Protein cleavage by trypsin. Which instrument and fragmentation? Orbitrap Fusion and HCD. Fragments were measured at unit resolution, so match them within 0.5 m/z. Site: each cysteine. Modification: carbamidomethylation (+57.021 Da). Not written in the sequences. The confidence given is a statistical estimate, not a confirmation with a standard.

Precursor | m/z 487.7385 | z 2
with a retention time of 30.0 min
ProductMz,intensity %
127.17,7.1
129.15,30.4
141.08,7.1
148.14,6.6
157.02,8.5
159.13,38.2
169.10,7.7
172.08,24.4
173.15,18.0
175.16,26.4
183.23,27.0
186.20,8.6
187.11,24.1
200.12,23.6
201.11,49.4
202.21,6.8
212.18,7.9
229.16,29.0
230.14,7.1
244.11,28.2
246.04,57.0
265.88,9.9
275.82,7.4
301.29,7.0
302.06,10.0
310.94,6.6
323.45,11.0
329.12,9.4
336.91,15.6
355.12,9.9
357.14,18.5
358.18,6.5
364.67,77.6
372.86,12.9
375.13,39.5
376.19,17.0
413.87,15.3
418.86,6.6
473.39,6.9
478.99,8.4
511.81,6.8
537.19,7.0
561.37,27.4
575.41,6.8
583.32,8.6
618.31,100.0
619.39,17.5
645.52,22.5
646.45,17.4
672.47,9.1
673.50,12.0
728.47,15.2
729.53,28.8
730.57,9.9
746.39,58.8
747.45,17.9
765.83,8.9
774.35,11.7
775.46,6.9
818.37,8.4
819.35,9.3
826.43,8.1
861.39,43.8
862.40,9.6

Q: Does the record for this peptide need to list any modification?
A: The answer is no.

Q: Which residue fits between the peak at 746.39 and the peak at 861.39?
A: Delta = 115.00; match: aspartate (D) (residue mass 115.03).

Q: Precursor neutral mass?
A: In daltons, 973.462, from (m/z − 1.00728) × 2.

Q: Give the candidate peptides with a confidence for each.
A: LDQGWEAR 0.99

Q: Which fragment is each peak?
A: 159.13: immonium W; 175.16: y1+; 201.11: a2+; 229.16: b2+; 246.04: y2+; 329.12: a3+; 357.14: b3+; 375.13: y3+; 478.99: precursor-H2O++; 561.37: y4+; 583.32: b5-NH3+; 618.31: y5+; 619.39: y5+ isotope; 746.39: y6+; 747.45: y6+ isotope; 861.39: y7+; 862.40: y7+ isotope

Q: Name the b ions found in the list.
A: b2 and b3.

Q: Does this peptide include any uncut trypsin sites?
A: None present.

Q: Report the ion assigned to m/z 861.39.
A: Ion: y7+. m/z: 861.39. Corresponds to the last 7 residues (DQGWEAR), charge 1+.

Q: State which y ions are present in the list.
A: y1, y2, y3, y4, y5, y6 and y7.